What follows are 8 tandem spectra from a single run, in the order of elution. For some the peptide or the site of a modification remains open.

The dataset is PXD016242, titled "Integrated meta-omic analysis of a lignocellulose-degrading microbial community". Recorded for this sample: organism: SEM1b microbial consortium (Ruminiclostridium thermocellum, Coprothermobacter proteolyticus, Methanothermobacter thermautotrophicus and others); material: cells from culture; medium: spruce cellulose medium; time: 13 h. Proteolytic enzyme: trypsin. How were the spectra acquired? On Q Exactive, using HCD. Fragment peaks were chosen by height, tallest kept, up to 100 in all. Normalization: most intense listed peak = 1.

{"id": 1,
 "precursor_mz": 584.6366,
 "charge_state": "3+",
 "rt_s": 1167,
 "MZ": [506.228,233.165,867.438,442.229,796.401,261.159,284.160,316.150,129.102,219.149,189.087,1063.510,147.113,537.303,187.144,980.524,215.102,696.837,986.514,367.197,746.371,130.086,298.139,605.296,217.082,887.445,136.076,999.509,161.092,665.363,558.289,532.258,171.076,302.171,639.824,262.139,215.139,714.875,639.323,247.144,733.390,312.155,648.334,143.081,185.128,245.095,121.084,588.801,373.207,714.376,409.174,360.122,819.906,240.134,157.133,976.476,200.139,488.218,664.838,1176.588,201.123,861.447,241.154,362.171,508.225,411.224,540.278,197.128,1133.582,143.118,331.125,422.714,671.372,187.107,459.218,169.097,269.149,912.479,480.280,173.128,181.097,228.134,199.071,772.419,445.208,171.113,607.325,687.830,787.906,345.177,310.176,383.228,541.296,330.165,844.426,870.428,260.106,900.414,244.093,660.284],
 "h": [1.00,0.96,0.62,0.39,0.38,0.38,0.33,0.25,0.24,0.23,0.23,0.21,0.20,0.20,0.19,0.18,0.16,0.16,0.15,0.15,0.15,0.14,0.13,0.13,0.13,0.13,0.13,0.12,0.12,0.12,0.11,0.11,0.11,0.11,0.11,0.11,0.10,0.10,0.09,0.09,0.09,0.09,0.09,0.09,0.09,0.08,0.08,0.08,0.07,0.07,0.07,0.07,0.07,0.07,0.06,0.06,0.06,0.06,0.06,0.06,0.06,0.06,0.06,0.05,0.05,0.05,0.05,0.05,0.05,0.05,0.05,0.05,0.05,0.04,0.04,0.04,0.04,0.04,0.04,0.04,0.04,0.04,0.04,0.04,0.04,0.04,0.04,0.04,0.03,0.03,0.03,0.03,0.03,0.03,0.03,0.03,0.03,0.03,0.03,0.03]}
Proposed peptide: no peptide assigned
Measured neutral mass: 1750.888 Da

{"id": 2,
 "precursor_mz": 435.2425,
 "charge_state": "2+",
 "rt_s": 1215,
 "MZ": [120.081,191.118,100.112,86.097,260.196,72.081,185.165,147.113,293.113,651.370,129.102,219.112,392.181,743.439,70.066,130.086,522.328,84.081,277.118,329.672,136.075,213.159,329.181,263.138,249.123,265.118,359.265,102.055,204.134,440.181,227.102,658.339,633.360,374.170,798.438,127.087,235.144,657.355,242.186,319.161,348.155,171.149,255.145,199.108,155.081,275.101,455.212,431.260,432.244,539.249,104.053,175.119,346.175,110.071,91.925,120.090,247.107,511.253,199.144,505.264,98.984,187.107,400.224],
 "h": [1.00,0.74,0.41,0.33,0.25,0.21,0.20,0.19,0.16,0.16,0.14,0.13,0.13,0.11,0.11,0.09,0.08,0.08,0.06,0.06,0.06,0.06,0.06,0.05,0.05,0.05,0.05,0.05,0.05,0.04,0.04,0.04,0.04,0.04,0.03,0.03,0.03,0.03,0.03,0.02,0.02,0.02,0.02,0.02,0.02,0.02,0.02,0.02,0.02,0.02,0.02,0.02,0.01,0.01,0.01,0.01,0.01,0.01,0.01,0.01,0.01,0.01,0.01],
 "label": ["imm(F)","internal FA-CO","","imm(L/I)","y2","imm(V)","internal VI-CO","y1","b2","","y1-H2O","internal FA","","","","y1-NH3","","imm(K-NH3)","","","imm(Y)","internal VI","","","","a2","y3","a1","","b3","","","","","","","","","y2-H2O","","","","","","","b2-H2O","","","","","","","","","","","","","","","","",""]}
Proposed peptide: EYFAVIK
Confidence: 40%
Lower-ranked matches: something else - 60%
Measured neutral mass: 868.470 Da

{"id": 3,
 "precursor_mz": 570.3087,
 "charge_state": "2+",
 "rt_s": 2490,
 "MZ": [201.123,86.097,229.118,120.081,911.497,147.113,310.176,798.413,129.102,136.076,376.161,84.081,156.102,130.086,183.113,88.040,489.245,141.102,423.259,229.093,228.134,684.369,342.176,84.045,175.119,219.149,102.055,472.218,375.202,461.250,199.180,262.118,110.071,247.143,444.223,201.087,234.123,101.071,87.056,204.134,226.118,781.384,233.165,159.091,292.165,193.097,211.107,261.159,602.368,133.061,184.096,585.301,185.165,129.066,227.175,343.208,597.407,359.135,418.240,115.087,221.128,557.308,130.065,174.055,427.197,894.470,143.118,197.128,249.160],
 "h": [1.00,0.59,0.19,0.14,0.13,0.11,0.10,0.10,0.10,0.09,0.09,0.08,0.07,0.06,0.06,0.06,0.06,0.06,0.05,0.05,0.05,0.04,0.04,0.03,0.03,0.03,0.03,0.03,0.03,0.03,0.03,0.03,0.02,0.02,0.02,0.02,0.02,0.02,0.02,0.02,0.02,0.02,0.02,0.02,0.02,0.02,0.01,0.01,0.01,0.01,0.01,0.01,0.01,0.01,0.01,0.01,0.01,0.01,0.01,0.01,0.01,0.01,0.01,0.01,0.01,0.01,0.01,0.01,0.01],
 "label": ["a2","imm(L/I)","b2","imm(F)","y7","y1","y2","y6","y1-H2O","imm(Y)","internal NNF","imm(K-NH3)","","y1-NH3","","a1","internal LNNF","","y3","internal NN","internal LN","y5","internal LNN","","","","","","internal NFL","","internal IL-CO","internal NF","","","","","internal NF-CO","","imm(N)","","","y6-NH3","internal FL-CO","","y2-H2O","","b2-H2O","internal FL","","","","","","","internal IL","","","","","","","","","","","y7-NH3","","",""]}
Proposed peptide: DILNNFLYK
Confidence: 90%
Formula: C54H82N12O15 | Monoisotopic mass: 1138.6023 Da | Taxon: Acetivibrio thermocellus | Measured neutral mass: 1138.603 Da

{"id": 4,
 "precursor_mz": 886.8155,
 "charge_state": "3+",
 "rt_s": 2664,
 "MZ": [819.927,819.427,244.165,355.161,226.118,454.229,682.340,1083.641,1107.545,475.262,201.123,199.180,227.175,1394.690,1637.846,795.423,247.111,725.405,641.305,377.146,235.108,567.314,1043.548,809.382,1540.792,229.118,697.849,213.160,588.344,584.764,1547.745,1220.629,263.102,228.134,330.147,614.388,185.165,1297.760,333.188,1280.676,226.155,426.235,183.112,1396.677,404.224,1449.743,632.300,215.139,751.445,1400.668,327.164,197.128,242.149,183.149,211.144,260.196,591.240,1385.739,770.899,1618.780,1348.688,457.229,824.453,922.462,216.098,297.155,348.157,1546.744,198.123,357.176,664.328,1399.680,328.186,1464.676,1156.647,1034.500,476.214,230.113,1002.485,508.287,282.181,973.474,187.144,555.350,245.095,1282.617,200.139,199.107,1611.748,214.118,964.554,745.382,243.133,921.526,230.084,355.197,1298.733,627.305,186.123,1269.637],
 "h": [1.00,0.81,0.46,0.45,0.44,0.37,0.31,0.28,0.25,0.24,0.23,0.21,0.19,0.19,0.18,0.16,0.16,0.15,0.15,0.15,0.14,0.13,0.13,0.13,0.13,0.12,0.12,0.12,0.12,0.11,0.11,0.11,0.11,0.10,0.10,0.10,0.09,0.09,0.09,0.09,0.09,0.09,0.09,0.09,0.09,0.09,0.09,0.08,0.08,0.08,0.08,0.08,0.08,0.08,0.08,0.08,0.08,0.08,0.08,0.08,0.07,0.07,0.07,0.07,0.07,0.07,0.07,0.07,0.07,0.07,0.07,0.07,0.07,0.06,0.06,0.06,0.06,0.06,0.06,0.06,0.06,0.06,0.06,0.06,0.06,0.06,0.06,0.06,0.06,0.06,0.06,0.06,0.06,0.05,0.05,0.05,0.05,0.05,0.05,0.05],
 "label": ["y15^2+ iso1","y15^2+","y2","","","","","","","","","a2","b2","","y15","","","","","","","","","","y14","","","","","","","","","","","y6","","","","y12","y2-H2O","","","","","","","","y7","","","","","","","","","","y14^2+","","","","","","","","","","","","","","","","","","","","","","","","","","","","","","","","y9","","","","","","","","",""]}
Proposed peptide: ILPQEVLDIPPYGC(+57.02)VNVHGSLLPK
Confidence: 90%
Formula: C122H196N30O34S | Monoisotopic mass: 2657.4251 Da | Taxon: Acetivibrio thermocellus | Measured neutral mass: 2657.425 Da

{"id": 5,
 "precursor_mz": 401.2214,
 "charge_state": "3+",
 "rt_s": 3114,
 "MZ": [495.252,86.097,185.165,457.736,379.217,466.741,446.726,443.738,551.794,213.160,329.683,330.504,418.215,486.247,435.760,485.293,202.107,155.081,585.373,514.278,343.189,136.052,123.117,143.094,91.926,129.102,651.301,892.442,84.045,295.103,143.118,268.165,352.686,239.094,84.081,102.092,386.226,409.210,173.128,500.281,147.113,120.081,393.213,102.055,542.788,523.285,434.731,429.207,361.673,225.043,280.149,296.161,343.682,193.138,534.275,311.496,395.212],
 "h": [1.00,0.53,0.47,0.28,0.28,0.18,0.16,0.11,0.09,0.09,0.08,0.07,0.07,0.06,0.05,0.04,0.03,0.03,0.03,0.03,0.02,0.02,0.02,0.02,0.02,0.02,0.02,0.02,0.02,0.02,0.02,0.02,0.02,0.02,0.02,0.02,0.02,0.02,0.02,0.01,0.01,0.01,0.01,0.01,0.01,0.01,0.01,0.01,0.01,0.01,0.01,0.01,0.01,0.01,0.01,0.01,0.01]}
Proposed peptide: no confident match
Measured neutral mass: 1200.642 Da

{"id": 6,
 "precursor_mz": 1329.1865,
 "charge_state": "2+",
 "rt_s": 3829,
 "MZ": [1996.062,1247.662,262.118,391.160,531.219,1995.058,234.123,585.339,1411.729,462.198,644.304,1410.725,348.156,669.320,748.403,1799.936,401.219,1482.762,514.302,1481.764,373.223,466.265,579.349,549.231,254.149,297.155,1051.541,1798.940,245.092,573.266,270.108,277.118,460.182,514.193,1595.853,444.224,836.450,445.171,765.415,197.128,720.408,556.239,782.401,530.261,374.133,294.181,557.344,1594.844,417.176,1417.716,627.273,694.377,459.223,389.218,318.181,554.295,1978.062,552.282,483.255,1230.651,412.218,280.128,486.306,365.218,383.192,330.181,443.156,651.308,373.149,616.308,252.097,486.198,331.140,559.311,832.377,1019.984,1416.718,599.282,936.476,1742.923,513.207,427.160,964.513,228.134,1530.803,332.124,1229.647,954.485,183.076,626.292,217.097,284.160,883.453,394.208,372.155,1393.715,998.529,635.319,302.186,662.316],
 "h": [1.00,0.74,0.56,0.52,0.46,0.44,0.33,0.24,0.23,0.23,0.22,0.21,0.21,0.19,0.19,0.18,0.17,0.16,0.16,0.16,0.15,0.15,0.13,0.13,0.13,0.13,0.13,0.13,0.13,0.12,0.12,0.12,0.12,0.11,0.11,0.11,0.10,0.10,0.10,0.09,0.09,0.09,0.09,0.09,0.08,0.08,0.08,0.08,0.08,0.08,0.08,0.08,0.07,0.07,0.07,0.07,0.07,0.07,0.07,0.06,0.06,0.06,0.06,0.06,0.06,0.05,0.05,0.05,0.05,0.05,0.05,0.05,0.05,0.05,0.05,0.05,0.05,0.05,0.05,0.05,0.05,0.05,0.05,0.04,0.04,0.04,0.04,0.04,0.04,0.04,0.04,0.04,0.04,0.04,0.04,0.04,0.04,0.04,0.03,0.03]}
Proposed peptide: none found
Measured neutral mass: 2656.358 Da

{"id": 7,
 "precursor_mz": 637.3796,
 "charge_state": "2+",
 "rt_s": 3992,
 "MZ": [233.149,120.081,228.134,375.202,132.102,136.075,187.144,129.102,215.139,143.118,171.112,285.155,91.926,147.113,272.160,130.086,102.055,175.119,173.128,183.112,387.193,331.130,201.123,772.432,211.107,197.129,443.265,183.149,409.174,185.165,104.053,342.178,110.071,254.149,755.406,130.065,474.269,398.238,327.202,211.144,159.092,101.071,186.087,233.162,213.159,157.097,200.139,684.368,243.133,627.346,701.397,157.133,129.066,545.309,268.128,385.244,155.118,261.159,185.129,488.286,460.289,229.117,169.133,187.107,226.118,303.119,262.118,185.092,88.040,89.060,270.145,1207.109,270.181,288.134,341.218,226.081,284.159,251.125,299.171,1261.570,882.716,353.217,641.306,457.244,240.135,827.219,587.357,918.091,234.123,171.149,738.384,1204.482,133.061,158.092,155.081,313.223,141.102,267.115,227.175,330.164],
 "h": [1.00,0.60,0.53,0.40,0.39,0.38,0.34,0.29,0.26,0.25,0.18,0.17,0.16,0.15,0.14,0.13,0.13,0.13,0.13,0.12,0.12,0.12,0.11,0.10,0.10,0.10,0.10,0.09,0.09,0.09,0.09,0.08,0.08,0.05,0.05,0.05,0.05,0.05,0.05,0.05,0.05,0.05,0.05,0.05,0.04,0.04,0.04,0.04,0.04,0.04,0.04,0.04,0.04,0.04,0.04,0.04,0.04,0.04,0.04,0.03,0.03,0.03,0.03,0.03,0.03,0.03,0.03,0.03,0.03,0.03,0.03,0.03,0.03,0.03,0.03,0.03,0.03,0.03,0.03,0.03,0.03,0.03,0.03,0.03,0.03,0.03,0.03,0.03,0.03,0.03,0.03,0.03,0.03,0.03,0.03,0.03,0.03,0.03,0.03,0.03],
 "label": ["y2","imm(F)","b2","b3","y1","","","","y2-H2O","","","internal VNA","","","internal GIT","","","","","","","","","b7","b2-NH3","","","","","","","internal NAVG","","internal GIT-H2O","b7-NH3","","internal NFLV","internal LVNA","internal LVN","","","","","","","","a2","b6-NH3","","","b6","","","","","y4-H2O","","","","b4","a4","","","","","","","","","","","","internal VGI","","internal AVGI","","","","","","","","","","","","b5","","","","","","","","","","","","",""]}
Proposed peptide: LNFLVNAVGITL
Confidence: 95%
Formula: C60H100N14O16 | Monoisotopic mass: 1272.7442 Da | Taxon: Acetivibrio thermocellus | Measured neutral mass: 1272.745 Da

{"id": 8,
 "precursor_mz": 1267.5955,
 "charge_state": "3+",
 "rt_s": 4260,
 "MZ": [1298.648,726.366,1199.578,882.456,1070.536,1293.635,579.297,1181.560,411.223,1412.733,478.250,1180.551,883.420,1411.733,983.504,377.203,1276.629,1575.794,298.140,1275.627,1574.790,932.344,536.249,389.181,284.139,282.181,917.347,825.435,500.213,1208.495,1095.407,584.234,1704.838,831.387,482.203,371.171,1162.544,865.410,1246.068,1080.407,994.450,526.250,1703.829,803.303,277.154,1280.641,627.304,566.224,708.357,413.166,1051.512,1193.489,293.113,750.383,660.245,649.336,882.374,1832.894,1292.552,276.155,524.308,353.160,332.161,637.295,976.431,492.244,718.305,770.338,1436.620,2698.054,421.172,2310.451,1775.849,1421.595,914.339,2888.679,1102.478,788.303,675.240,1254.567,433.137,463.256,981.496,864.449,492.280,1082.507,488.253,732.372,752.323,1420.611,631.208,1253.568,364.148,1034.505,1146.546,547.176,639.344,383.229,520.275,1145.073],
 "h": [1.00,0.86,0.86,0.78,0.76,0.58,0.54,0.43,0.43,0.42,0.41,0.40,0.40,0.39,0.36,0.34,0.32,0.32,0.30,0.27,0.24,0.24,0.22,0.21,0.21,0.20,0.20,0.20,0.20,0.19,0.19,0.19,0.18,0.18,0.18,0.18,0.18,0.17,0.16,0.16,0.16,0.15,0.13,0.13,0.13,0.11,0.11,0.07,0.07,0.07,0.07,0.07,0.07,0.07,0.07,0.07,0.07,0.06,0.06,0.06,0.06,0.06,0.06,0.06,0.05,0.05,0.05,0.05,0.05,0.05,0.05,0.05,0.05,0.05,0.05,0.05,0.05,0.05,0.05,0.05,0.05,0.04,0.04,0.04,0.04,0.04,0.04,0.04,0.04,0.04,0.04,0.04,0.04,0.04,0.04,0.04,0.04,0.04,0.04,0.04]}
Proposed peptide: not identified
Measured neutral mass: 3799.765 Da